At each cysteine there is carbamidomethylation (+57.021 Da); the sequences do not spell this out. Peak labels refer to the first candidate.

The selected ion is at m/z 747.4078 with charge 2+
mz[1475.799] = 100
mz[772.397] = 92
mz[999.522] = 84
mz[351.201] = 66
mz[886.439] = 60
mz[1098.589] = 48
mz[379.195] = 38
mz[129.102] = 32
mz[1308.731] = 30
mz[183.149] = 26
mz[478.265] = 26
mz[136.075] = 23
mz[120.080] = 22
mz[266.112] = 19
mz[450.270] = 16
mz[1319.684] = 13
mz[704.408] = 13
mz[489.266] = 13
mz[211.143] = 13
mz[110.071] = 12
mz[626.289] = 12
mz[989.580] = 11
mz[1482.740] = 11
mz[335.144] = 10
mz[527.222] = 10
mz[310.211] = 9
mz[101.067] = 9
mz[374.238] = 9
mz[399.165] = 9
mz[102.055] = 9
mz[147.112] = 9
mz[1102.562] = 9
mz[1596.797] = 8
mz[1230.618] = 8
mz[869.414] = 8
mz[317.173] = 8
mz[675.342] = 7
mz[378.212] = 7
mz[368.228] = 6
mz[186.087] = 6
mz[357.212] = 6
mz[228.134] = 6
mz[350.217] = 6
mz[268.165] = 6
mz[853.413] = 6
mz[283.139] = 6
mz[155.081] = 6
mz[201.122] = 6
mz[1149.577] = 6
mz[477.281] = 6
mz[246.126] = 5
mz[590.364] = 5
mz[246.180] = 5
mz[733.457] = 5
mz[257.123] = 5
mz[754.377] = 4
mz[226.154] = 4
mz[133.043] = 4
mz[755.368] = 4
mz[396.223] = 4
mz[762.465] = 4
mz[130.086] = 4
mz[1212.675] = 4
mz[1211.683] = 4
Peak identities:
y1+ +K 147.112
y2+ +V 246.180
y3+ +Q 374.238
y4+ +D 489.266
y5+ +W 675.342
y6+ +P 772.397
y7+ +N 886.439
y8+ +L 999.522
y9+ +V 1098.589
y10+ +I 1211.683
y11+ +P 1308.731
b2+ +QG 186.087
b3+ +P 283.139
b4+ +I 396.223
y1-H2O+ 129.102
y1-NH3+ 130.086
y3-NH3+ 357.212
y6-NH3+ 755.368
y7-NH3+ 869.414
b3-NH3+ 266.112
b4-H2O+ 378.212
b4-NH3+ 379.195
b5-H2O+ 477.281
b5-NH3+ 478.265
b6-H2O+ 590.364
b7-H2O+ 704.408
b10-H2O+ 1102.562
b11-H2O+ 1230.618
a4+ 368.228
int GP 155.081
int PI-CO 183.149
int PI 211.143
int LN 228.134
int GPI 268.165
int PIV 310.211
int PWD 399.165
int PWDQ 527.222
int PWDQV 626.289
Peptide call: QGPIVLNPWDQVK (99%)
Mass error: -1.9 ppm; Explained intensity: 64%; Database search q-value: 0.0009; Protein: Alpha-S2-casein (CSN1S2, P02663); Taxon: Bos taurus; Measured neutral mass: 1492.801 Da; Order not fixed by the main ion series: Q1-G2

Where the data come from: Organism(s): Mus musculus. Experimental condition: extract: 80% acetonitrile supernatant, HLB solid phase extraction, reduced and alkylated peptides. The analysis was done without digesting the sample with a protease. MS used: Q Exactive.